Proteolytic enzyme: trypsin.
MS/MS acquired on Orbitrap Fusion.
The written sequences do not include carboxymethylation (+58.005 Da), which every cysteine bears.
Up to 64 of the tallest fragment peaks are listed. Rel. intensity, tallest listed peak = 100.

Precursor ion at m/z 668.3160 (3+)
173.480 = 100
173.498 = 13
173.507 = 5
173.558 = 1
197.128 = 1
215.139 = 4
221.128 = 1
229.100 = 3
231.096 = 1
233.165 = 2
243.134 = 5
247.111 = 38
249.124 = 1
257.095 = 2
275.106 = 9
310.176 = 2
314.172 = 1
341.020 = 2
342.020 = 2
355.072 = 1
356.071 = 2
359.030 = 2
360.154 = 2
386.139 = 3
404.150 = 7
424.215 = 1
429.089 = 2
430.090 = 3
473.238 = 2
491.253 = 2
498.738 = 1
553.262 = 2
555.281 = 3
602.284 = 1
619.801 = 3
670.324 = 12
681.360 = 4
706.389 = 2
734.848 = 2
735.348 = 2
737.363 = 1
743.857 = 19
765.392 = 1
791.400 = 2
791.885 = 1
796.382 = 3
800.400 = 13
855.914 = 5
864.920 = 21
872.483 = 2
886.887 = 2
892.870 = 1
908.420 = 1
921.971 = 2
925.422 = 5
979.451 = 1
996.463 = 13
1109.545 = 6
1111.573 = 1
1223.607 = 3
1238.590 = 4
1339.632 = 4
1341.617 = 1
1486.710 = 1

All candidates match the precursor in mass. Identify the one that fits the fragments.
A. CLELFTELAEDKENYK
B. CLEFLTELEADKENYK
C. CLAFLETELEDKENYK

Candidate A: CLELFTELAEDKENYK.

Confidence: confident, 99%
Peak identities: 215.139 is internal-LE-28, 221.128 is internal-FT-28, 231.096 is internal-TE, 243.134 is internal-LE, 247.111 is a2, 249.124 is internal-FT, 257.095 is b2-18, 275.106 is b2, 310.176 is y2, 314.172 is internal-ELA, 386.139 is b3-18, 404.150 is b3, 424.215 is y3, 491.253 is internal-ELFT, 498.738 is y8^2, 553.262 is y4, 555.281 is y9^2, 619.801 is y10^2, 670.324 is y11^2, 681.360 is y5, 734.848 is y12-18^2, 735.348 is y12-17^2, 743.857 is y12^2, 791.400 is y13-18^2, 791.885 is y13-17^2, 796.382 is y6, 800.400 is y13^2, 855.914 is y14-18^2, 864.920 is y14^2, 925.422 is y7, 996.463 is y8, 1109.545 is y9, 1238.590 is y10, 1339.632 is y11, 1486.710 is y12